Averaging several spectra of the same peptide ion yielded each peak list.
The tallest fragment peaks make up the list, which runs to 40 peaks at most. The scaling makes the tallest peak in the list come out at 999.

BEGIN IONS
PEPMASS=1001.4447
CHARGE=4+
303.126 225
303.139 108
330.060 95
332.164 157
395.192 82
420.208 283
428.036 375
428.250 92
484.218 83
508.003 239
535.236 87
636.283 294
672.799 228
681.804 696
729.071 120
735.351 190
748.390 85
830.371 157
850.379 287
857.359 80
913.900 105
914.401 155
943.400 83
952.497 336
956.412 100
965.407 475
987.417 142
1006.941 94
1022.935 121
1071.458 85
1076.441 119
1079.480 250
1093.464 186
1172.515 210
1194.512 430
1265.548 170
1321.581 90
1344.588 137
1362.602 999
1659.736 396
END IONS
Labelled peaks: 420.208 (y4), 535.236 (y5 +D), 636.283 (y6 +T), 735.351 (y7 +V), 850.379 (y8 +D), 965.407 (y9 +D), 1093.464 (y10 +Q), 1194.512 (y11 +T), 1265.548 (y12 +A), 1362.602 (y13 +P), 681.804 (y13²⁺), 1659.736 (y16 +PAE), 830.371 (y16²⁺), 332.164 (b3 +ALM[Oxidation]), 1022.935 (b19²⁺), 1079.480 (b20²⁺ +L), 1172.515 (b21²⁺ +W), 1076.441 (y10-NH3), 1344.588 (y13-H2O), 672.799 (y13-H2O²⁺), 914.401 (y17-H2O²⁺), 395.192 (int(PAEP)), 484.218 (int(WPAE))
Candidate sequences:
* ALM[Oxidation]TGDSDFLATSHNSHNELWPAEPATQDDVTDTGDK | 0.90
Formula: C168H252N46O66S | Matched intensity: 72% | Bonds covered: 14 of 36 | Order not shown by the fragments: A1-M3, T4-E19, P22-E24, T34-K37

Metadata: The sample originates from Escherichia coli. Tandem mass spectra were obtained by HCD.